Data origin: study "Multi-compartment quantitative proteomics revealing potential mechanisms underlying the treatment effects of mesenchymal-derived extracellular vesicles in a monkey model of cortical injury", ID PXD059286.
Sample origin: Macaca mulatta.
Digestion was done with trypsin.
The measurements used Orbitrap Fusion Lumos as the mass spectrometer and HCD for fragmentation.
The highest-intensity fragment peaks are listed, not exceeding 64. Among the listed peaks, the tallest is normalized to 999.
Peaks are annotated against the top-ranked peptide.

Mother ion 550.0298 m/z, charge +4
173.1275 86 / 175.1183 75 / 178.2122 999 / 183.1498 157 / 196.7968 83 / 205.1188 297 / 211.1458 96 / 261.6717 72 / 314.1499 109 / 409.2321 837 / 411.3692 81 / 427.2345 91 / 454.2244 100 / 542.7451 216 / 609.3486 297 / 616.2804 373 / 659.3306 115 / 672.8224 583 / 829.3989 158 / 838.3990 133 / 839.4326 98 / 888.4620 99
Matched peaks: y1 +R 175.1183, y3 +PH 409.2321, y3++ 205.1188, y5 +SL 609.3486, y7++ +PF 427.2345, b9++ 542.7451, b10++ +F 616.2804, b11++ +L 672.8224, b14++ +PFS 838.3990, b14-H2O++ 829.3989, internal LP-CO 183.1498, internal LP 211.1458
Top hit: AREPQDSYHFLPFSLPHR
Match confidence: high
Chemical formula: C101H145N29O27
Monoisotopic mass: 2196.0865 Da
Precursor mass error: +1.6 ppm
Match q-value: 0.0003
Peptide ends: one end was not made by the enzyme